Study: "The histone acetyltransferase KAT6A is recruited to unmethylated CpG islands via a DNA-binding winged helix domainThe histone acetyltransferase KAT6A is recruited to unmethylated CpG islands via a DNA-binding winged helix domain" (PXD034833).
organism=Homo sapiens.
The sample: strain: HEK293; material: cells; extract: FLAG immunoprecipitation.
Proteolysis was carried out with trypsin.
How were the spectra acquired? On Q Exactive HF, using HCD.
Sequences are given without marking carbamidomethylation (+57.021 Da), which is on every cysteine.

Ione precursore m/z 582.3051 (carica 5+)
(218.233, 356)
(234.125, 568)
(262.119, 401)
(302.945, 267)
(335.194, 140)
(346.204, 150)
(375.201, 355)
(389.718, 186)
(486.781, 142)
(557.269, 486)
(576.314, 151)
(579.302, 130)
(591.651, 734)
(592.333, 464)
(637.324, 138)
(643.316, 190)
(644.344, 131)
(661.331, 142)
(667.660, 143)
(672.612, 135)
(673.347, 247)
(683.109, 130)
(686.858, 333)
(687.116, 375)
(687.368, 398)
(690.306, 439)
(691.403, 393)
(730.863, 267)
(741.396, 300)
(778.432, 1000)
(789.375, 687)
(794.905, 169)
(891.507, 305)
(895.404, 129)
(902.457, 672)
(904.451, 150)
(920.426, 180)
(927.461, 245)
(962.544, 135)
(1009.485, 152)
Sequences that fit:
1) YGFREGQGLGKHEQGLSTALSVEKTSK 0.90
Modifications: none | Elemental formula: C126H203N37O42 | Error: +0.2 ppm | Matched intensity: 24% | Backbone bonds with an ion: 7 of 26 | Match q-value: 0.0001 | Precursor neutral mass: 2906.489 Da | Order not fixed by the main ion series: Y1-G8, L9-T18, E23-K24, T25-K27
Fragment matches: 335.19 (y3); 592.33 (y5); 691.40 (y6); 346.20 (y6²⁺); 778.43 (y7); 389.72 (y7²⁺); 891.51 (y8); 962.54 (y9); 895.40 (b8)
Another precursor seems to contribute: NFLVEEEQR [z=2] - 262.12 (b2); 375.20 (b3); 690.31 (y5); 789.38 (y6); 902.46 (y7)